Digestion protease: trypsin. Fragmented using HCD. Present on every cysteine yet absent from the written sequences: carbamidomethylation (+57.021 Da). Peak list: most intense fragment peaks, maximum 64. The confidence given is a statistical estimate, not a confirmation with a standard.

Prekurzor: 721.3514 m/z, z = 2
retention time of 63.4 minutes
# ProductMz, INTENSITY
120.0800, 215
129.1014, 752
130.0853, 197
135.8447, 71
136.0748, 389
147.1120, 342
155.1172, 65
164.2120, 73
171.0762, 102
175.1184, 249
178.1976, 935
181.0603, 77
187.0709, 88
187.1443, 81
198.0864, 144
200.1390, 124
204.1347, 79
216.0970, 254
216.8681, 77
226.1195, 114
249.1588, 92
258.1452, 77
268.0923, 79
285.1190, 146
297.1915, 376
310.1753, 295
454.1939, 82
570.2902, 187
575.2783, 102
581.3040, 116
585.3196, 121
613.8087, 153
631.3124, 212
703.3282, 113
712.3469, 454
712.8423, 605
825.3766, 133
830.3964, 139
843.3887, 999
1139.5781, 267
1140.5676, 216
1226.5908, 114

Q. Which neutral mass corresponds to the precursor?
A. It comes to 1440.688 Da, via (m/z − 1.00728) × 2.

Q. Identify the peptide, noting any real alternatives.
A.
- QSSPAKPDSSFYK (confidence 99%)

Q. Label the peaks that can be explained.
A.
120.0800	imm F
129.1014	y1-H2O
130.0853	y1-NH3
136.0748	imm Y
147.1120	y1
198.0864	b2-H2O
200.1390	internal AK
216.0970	b2
285.1190	b3-H2O
297.1915	internal PAK
310.1753	y2
454.1939	b5-NH3
570.2902	y10^2+
581.3040	b6-H2O
613.8087	y11^2+
631.3124	y5
712.3469	parent-H2O^2+
712.8423	parent-NH3^2+
825.3766	y7-H2O
843.3887	y7
1139.5781	y10
1226.5908	y11

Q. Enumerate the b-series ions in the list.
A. b2.

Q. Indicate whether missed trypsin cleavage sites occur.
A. Count: 0.